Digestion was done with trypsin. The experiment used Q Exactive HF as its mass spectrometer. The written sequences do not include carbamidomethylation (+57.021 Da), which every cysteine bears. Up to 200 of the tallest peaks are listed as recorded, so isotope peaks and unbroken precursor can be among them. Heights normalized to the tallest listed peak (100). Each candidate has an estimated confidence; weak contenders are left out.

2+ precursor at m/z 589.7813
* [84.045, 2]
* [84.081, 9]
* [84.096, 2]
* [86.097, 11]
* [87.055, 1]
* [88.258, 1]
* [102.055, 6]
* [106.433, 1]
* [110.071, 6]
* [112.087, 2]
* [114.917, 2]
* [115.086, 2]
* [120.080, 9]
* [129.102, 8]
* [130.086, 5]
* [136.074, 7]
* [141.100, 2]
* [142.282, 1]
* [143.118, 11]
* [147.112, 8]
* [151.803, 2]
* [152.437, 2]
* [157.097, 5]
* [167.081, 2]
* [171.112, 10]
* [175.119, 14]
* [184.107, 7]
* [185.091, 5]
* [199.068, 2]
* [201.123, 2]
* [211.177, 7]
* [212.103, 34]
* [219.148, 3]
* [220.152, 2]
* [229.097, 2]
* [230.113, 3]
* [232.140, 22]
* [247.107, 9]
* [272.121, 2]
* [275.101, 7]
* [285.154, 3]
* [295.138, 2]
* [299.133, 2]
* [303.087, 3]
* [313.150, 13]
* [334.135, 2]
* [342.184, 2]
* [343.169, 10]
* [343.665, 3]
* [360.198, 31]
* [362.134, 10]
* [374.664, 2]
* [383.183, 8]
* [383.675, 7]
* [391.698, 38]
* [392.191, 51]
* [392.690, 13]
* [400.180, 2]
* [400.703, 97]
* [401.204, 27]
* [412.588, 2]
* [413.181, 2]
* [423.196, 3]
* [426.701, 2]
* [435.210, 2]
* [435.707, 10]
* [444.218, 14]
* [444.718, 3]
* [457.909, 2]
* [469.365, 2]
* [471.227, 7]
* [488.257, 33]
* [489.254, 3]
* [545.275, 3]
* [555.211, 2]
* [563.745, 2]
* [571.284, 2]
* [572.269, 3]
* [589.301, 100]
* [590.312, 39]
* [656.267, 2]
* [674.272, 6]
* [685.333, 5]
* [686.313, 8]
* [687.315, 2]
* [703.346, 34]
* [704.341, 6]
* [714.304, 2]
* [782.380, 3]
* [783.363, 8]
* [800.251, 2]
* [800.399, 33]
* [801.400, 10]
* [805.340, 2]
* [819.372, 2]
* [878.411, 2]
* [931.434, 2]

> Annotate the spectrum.
175.119 y1 +R; 232.140 y2 +G; 360.198 y3 +Q; 488.257 y4 +Q; 703.346 y6 +NT; 800.399 y7 +P; 400.703 y7^2+; 444.218 y8^2+ +S; 343.169 y3-NH3; 471.227 y4-NH3; 685.333 y6-H2O; 343.665 y6-NH3^2+; 391.698 y7-H2O^2+; 392.191 y7-NH3^2+; 435.210 y8-H2O^2+; 435.707 y8-NH3^2+; 275.101 b2-NH3; 362.134 b3-NH3; 674.272 b6-NH3; 157.097 int SP-CO; 167.081 int SP-H2O; 184.107 int PN-CO; 185.091 int SP; 212.103 int PN; 230.113 int TQ; 295.138 int PNT-H2O; 299.133 int SPN; 313.150 int PNT; 400.180 int SPNT; 84.045 imm. Q-NH3; 87.055 imm. N; 112.087 imm. R-NH3; 136.074 imm. Y; 392.690 y7-NH3^2+ iso1; 401.204 y7^2+ iso1; 444.718 y8^2+ iso1; 801.400 y7 iso1

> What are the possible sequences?
QYSPNTQQGR (very high, 99%)

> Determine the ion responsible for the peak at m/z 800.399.
At m/z 800.399 the ion is y7, which denotes the last 7 residues (PNTQQGR), charge 1+.

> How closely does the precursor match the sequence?
Calc. m/z 589.7811, error +0.4 ppm.

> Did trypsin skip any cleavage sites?
It has none.